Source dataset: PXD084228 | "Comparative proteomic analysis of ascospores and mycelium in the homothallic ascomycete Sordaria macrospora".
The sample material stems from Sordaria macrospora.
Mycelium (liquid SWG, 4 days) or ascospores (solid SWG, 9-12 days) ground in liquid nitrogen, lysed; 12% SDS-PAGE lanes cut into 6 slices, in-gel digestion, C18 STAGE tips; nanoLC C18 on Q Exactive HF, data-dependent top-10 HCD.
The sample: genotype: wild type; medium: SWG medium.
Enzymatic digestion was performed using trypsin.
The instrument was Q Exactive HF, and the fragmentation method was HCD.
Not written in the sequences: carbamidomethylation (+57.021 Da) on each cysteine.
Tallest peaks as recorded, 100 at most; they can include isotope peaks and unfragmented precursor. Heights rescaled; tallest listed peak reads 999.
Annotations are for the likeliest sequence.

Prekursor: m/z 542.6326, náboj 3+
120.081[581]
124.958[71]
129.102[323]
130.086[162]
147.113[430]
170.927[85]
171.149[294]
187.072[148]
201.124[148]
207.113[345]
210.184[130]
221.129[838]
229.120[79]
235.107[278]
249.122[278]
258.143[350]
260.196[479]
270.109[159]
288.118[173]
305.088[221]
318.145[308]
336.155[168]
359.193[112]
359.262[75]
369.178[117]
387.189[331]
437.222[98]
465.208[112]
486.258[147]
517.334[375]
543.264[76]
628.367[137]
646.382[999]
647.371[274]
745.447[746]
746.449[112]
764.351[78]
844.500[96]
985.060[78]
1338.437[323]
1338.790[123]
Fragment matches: 147.113: y(1) | 260.196: y(2) | 359.262: y(3) | 517.334: y(5) | 646.382: y(6) | 745.447: y(7) | 844.500: y(8) | 249.122: b(2) | 336.155: b(3) | 129.102: y(1)-H2O | 130.086: y(1)-NH3 | 628.367: y(6)-H2O | 318.145: b(3)-H2O | 465.208: b(4)-H2O | 764.351: b(7)-H2O | 221.129: a(2) | 187.072: internal GE | 201.124: internal EV-CO | 207.113: internal FS-CO | 229.120: internal EV | 235.107: internal FS | 258.143: internal SAV | 270.109: internal ESA-H2O | 288.118: internal ESA | 387.189: internal VESA | 120.081: Imm-F | 746.449: y(7) iso1
Match: TFSFIGEVVESAVIK
Probability correct: 99%
Elemental formula: C76H120N16O23; Monoisotopic mass: 1624.8712 Da; Mass error: +2.9 ppm; Backbone bonds with an ion: 9 of 14; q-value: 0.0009; Source protein: Bet v1-like protein (SMACR_00808, A0A8S8ZYQ9); Protein positions: 7-21; Taxon: Sordaria macrospora; Order not shown by the fragments: T1-F2, F4-E7, S11-A12